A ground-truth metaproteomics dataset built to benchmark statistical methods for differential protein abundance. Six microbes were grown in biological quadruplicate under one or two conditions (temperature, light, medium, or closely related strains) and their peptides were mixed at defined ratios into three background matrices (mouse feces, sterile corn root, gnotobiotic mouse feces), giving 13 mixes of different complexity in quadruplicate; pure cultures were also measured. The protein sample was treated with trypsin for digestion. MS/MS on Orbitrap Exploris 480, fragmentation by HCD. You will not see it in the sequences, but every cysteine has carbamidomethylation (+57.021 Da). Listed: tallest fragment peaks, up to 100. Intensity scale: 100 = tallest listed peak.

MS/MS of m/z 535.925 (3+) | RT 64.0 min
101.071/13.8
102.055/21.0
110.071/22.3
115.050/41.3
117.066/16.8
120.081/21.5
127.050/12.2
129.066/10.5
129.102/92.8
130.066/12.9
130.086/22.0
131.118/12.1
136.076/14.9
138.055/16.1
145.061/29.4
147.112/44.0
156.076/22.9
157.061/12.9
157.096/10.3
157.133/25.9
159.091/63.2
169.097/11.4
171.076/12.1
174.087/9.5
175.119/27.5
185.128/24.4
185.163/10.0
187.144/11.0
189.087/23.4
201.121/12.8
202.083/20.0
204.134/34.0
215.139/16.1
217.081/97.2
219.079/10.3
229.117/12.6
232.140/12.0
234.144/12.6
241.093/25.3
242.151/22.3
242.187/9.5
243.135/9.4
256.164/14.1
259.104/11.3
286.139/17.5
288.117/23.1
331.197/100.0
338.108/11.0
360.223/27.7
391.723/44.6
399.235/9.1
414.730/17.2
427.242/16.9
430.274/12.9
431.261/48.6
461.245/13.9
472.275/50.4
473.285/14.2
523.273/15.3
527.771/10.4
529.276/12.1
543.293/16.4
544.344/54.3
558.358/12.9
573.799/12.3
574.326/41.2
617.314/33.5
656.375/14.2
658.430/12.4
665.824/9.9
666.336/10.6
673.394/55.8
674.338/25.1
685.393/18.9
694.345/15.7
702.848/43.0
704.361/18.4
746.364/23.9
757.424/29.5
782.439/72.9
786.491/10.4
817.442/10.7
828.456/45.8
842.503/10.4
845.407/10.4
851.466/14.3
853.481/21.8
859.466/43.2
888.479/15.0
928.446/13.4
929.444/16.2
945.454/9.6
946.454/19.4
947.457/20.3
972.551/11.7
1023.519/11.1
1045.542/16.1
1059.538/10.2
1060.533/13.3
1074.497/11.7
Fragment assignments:
- y1 +K, 147.11
- y2 +S, 234.14
- y3 +P, 331.20
- y5 +KV, 558.36
- y6 +D, 673.39
- y7 +W, 859.47
- y8 +W, 1045.54
- y8(2+), 523.27
- y9(2+) +T, 573.80
- y10(2+) +S, 617.31
- y11(2+) +N, 674.34
- y12(2+) +G, 702.85
- y13(2+) +S, 746.36
- b2 +GG, 115.05
- b3 +S, 202.08
- b4 +G, 259.10
- y1-H2O, 129.10
- y1-NH3, 130.09
- y3-H2O(2+), 157.10
- y11-NH3(2+), 665.82
- b4-H2O, 241.09
- a3, 174.09
- internal-WDKV, 529.28
- immonium W, 159.09
Potential peptides:
1) GGSGNSTWWDKVPSK: 0.99
PTMs: none | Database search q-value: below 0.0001
Looks chimeric with: LKTEQEDTILAGVGK, charge 3, m/z 534.63; its peaks: y2 204.13, b2 242.19, y4 360.22, y5 431.26, b4 472.28, y6 544.34, b8 945.45